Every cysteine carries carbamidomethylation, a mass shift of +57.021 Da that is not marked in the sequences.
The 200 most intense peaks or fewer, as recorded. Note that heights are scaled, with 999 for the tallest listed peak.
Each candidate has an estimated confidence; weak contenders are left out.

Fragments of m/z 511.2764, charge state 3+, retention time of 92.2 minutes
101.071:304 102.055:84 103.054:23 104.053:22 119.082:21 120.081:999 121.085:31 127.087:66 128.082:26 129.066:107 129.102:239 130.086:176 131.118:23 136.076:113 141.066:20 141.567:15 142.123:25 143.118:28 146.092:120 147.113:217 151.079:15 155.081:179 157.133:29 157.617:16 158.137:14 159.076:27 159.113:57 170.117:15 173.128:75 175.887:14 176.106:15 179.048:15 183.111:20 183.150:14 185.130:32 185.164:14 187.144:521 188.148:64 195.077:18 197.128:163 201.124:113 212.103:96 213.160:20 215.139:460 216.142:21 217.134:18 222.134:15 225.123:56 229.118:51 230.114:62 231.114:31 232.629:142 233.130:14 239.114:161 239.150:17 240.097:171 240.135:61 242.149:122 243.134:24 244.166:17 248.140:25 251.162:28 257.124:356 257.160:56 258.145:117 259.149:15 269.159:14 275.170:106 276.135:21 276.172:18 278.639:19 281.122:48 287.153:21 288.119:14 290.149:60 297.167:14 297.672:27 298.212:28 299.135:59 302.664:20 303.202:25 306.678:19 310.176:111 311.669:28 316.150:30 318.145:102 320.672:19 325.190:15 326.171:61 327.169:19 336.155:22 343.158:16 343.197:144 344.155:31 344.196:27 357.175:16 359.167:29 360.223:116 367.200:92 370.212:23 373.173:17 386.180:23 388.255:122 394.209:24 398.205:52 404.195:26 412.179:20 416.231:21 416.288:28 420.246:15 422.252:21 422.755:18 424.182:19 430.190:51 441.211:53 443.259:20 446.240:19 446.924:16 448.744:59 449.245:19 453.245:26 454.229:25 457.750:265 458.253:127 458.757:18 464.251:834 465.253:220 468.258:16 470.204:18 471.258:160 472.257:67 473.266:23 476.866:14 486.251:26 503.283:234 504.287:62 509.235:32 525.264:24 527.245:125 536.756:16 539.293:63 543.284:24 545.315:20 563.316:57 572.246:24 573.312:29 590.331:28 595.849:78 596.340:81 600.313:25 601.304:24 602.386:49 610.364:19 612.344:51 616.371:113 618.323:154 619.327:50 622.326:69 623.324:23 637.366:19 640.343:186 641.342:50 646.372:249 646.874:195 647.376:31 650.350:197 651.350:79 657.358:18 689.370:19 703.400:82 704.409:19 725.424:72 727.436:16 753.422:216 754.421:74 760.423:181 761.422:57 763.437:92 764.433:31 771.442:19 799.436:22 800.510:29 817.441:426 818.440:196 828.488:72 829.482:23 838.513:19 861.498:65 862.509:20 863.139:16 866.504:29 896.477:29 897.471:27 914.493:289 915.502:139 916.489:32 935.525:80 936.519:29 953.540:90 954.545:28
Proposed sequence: TLQQFPGGSIDLQK (99%)
Modified residues: none | Elemental formula: C68H110N18O22 | Theoretical neutral mass: 1530.8042 Da | Share of listed intensity explained: 54% | Bond coverage: 12 of 13 | Protein: Ethylmalonyl-CoA decarboxylase (ECHDC1, Q9NTX5) | Protein positions: 46-59 | Organism: Homo sapiens | Observed mass: 1530.807 Da | Order not fixed by the main ion series: T1-L2
Labelled peaks: Imm-F = 120.081 | a2 = 187.144 | b2 = 215.139 | y8 = 817.441 | internal QQ = 257.124 | Imm-Q = 101.071 | y9 = 914.493 | y9 2+ = 457.750 | y1-H2O = 129.102 | y4 = 503.283 | y1 = 147.113 | y8 isotope = 818.440 | y7 = 760.423 | internal PG = 155.081 | y1-NH3 = 130.086 | b2-H2O = 197.128 | b4 = 471.258 | b5 = 618.323 | b3 = 343.197 | y9 isotope = 915.502 | y9 2+ isotope = 458.253 | internal PGGSID = 527.245 | internal LQ = 242.149 | y3 = 388.255 | y2-NH3 = 258.145 | internal SI = 201.124 | y5 = 616.371 | y2 = 275.170 | internal PGG = 212.103 | y6 = 703.400 | internal SI-CO = 173.128 | b4 isotope = 472.257 | internal PG-CO = 127.087 | a2 isotope = 188.148 | y4 isotope = 504.287 | b3-NH3 = 326.171 | internal PGGS = 299.135 | y9-H2O 2+ = 448.744 | y7 isotope = 761.422 | y2-H2O = 257.160 | internal ID = 229.118 | b5 isotope = 619.327 | Imm-F isotope = 121.085 | internal SID = 316.150 | y9-H2O = 896.477 | a5 = 590.331 | b4-H2O = 453.245 | internal QQF = 404.195 | y4-NH3 = 486.251 | b5-H2O = 600.313 | internal QF-CO = 248.140 | b4-NH3 = 454.229 | b5-NH3 = 601.304 | y8-H2O = 799.436 | b2 isotope = 216.142 | internal QF = 276.135 | internal SI-H2O = 183.111 | a4 = 443.259 | y6 isotope = 704.409 | y9-H2O 2+ isotope = 449.245 | y2 isotope = 276.172 | y9 2+ 2nd isotope = 458.757 | internal GSID = 373.173 | internal DLQ = 357.175 | b3-H2O = 325.190 | y2-NH3 isotope = 259.149

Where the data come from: Source organism: Homo sapiens. Recorded for this sample: method: Q Exactive, LC-MS/MS. Digestion protease: trypsin. The peptide ions were fragmented by HCD.